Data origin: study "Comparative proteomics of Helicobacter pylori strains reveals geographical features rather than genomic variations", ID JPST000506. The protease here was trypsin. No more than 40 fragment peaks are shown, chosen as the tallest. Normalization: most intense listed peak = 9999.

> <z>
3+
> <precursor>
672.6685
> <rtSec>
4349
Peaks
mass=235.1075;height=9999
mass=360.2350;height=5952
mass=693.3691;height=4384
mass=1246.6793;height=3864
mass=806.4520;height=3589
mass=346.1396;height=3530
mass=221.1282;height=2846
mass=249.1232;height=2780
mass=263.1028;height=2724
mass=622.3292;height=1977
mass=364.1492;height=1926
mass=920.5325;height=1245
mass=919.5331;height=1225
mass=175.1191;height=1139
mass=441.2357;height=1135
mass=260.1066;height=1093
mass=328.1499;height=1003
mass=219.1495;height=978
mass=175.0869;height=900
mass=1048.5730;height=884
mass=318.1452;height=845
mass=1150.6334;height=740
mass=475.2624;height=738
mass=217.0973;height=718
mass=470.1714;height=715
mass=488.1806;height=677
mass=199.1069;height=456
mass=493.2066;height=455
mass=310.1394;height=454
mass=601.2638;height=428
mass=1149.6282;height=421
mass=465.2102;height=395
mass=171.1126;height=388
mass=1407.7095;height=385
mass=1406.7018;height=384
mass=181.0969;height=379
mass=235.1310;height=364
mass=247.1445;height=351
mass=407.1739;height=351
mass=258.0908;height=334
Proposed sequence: DFTFVC[+57.0215]PTEIIAFDK[+57.0215]R, 0.90
Monoisotopic mass: 2014.9822 Da | Precursor error: +0.7 ppm | Matched intensity: 92% | Cleavages seen: 13 of 15 | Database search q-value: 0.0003 | Protein: Alkyl hydroperoxide reductase C (ahpC, P21762) | Organism: Helicobacter pylori | Order taken from the database: D1-F2, F4-V5
Assigned peaks:
mz,ion
175.12,y1 +R
360.24,y2 +K[+57.0215]
475.26,y3 +D
622.33,y4 +F
693.37,y5 +A
806.45,y6 +I
919.53,y7 +I
1048.57,y8 +E
1149.63,y9 +T
1246.68,y10 +P
1406.70,y11 +C[+57.0215]
263.10,b2 +DF
364.15,b3 +T
346.14,b3-H2O
493.21,b4-H2O
235.11,a2
171.11,internal-PT-CO
181.10,internal-PT-H2O
199.11,internal-PT
219.15,internal-FV-CO
221.13,internal-FT-CO
247.14,internal-FV
249.12,internal-FT
258.09,internal-C[+57.0215]P
260.11,internal-VC[+57.0215]
310.14,internal-PTE-H2O
328.15,internal-PTE
407.17,internal-FVC[+57.0215]
441.24,internal-PTEI
488.18,internal-C[+57.0215]PTE
920.53,y7 13C
1407.71,y11 13C